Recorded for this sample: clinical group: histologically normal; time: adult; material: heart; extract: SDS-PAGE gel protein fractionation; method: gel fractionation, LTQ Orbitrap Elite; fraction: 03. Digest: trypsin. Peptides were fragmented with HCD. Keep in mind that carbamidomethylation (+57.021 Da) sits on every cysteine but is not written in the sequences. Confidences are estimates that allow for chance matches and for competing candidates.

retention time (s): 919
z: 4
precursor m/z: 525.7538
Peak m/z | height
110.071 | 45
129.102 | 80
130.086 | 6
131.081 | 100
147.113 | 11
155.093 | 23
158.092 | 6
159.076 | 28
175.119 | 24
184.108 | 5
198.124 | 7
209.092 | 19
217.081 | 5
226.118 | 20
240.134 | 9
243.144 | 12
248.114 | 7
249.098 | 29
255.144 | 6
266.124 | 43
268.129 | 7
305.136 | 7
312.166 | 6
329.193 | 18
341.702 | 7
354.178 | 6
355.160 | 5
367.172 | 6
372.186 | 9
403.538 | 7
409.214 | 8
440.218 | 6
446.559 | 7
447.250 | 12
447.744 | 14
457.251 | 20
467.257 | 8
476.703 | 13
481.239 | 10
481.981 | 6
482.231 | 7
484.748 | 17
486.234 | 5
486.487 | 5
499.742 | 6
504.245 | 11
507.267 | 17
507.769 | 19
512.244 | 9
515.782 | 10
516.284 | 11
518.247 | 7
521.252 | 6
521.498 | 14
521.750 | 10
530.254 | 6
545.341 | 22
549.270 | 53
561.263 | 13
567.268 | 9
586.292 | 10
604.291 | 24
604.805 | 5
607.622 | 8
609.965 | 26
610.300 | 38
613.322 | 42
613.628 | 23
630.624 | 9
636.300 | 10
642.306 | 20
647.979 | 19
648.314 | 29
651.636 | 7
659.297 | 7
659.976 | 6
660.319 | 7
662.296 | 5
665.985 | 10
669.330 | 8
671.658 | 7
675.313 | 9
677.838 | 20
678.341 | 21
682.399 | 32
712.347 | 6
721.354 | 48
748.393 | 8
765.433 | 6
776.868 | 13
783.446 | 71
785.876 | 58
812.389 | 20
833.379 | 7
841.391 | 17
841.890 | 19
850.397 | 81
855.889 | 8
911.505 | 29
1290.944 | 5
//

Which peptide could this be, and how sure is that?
{"SANKEESEKERPEEQGPR": 0.99}

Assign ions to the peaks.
{"y1": 175.119, "y3": 329.193, "y4": 457.251, "y5": 586.292, "y7": 812.389, "y8++": 484.748, "y9++": 549.270, "y10++": 613.322, "y10+++": 409.214, "y11++": 677.838, "y12++": 721.354, "y12+++": 481.239, "y13++": 785.876, "y14++": 850.397, "y14+++": 567.268, "y15+++": 609.965, "y16+++": 647.979, "y16++++": 486.234, "y17+++": 671.658, "b2": 159.076, "b5": 530.254, "b6": 659.297, "y1-NH3": 158.092, "y2-NH3": 255.144, "y3-NH3": 312.166, "y10-NH3++": 604.805, "y11-NH3++": 669.330, "y12-H2O++": 712.347, "y13-H2O++": 776.868, "y14-H2O++": 841.391, "y14-NH3++": 841.890, "b5-H2O": 512.244, "b11-NH3++": 636.300, "a2": 131.081, "precursor-H2O++++": 521.252, "precursor-NH3++++": 521.498, "int. ES": 217.081, "int. NK": 243.144, "int. NKE-H2O": 354.178, "int. NKE": 372.186, "y16++++ isotope": 486.487, "precursor-NH3++++ isotope": 521.750, "y15+++ isotope": 610.300, "y16+++ isotope": 648.314, "y11++ isotope": 678.341}